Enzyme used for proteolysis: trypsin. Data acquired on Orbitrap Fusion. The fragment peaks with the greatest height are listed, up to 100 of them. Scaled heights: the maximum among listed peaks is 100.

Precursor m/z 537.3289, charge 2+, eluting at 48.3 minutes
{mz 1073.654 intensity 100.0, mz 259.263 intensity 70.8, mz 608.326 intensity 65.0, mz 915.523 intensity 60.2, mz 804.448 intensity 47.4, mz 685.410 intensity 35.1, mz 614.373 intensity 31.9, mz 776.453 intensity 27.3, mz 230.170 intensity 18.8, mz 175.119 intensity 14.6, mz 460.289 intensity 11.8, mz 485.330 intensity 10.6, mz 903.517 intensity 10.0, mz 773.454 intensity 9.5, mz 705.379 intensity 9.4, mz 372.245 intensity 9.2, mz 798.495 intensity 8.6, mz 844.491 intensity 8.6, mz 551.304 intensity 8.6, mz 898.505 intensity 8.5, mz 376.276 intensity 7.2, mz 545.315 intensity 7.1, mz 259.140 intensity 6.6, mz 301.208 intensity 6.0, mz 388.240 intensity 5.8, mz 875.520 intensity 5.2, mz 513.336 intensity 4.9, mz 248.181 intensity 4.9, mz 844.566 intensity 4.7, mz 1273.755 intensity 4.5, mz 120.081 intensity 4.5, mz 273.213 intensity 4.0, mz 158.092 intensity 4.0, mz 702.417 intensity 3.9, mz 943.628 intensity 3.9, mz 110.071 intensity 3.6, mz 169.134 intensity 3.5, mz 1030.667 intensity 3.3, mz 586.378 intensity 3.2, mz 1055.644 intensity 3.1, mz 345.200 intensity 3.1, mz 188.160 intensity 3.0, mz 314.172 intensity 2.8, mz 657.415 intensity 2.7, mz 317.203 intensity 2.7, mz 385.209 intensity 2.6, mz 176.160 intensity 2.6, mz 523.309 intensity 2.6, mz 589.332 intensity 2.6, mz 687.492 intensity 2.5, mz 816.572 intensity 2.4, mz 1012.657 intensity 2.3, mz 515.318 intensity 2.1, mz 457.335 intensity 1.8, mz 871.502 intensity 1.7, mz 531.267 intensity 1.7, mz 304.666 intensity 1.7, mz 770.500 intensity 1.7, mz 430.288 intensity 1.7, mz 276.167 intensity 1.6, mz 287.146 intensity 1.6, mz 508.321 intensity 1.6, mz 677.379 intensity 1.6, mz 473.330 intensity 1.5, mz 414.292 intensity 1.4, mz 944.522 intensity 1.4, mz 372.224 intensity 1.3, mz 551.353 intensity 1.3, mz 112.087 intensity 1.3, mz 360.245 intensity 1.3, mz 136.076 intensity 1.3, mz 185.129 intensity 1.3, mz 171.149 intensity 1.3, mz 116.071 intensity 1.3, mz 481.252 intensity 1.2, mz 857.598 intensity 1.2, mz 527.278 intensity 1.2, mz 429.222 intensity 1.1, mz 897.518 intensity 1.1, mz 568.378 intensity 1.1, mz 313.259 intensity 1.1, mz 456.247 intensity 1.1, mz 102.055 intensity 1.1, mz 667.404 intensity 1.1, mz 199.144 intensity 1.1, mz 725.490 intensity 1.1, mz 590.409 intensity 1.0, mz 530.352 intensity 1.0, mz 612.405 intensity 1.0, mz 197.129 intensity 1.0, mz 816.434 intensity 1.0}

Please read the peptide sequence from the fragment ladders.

Given a precursor m/z of 537.3289 and a charge of 2+, the neutral mass equals 1072.643 Da.

y fragments, read from the C-terminus, starting with one water and one proton (19.018):
y1 175.119: +156.101 = R
y2 276.167: +101.048 = T
y4 460.289: +184.122 = tentatively A + L/I, order unknown
y5 589.332: +129.043 = E
y6 702.417: +113.085 = L/I
y7 773.454: +71.037 = A
Delta mass, final y ion to intact peptide (MH+): 300.20 = A with the terminal +229.16

Reading the b ions from the N-terminus, with a proton (1.007) as the start:
b1 301.208: +300.201 = A with the terminal +229.16
b2 372.245: +71.037 = A
b3 485.330: +113.085 = L/I
b4 614.373: +129.043 = E
b5 685.410: +71.037 = A
b6 798.495: +113.085 = L/I
Step from the final b ion to the whole peptide (MH+ - H2O): 257.14 = tentatively R + T, order unknown

[TMT6plex]-AALEALTR matches; calculated mass 1072.644 Da. The masses do not tell L from I, so that choice is not read from the ladders.

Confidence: 0.99
Identified fragments:
mz,ion
175.119,y1
276.167,y2
460.289,y4
589.332,y5
702.417,y6
773.454,y7
301.208,b1
372.245,b2
485.330,b3
614.373,b4
685.410,b5
798.495,b6
158.092,y1-NH3
259.140,y2-NH3
372.224,y3-NH3
667.404,b5-H2O
273.213,a1
457.335,a3
586.378,a4
657.415,a5
770.500,a6
1073.654,parent
314.172,internal-ALE
385.209,internal-ALEA
102.055,immonium E
112.087,immonium R-NH3
230.170,intact tag